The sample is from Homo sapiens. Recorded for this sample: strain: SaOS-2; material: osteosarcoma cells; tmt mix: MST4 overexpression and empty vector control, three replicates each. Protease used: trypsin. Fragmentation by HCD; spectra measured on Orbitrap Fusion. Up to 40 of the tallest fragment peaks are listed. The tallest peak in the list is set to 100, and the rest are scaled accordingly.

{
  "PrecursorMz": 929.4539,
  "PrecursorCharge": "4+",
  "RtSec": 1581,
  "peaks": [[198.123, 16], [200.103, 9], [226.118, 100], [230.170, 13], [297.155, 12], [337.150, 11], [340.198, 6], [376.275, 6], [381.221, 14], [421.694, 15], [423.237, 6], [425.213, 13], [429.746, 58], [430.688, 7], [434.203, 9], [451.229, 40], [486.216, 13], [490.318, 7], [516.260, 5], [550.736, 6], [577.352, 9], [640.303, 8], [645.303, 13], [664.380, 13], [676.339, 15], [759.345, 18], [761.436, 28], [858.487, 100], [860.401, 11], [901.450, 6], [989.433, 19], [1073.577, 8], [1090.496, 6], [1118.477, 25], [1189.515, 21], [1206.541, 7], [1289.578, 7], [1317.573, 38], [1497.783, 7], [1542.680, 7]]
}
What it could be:
1. [TMT6plex]-DGGGENTEEAQPQPQPQPQPQAQSQPPSSNK[TMT6plex] | near certain
Precursor error: -1.6 ppm; Explained intensity: 87%; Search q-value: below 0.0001; From protein: Serine/threonine-protein phosphatase 2A 56 kDa regulatory subunit delta isoform (PPP2R5D, Q14738); Protein positions: 27-57; Species: Homo sapiens; Order taken from the database: D1-G4, P12-Q13, P14-Q19, P20-Q23, S24-Q25
Labelled peaks:
m/z 376.275: y1
m/z 490.318: y2
m/z 577.352: y3
m/z 664.380: y4
m/z 761.436: y5
m/z 381.221: y5^2+
m/z 858.487: y6
m/z 429.746: y6^2+
m/z 1073.577: y8
m/z 1497.783: y12
m/z 516.260: b4
m/z 645.303: b5
m/z 759.345: b6
m/z 860.401: b7
m/z 989.433: b8
m/z 1118.477: b9
m/z 1189.515: b10
m/z 1317.573: b11
m/z 1542.680: b13
m/z 1289.578: a11
m/z 198.123: int QP-28
m/z 200.103: int AQ
m/z 226.118: int QP
m/z 297.155: int AQP
m/z 425.213: int AQPQ
m/z 451.229: int QPQP
m/z 640.303: int PQAQSQ
m/z 676.339: int PQPQPQ
m/z 230.170: whole tag